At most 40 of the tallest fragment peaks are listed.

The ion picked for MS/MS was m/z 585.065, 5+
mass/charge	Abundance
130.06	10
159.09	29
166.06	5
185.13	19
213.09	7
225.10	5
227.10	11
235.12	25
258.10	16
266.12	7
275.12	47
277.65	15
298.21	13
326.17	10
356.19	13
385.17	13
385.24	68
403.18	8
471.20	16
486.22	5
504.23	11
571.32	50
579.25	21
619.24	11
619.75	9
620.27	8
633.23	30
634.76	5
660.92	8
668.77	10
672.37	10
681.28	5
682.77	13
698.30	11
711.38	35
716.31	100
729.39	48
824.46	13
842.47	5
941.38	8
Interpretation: unidentified
Observed mass: 2920.289 Da

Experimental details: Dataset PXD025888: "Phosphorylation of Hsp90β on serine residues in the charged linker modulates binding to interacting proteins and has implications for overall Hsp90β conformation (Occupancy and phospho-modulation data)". This one is from Homo sapiens. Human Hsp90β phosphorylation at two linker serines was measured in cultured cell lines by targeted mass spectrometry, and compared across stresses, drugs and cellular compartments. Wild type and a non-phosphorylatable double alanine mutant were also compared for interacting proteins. Instrument of acquisition: Orbitrap Fusion.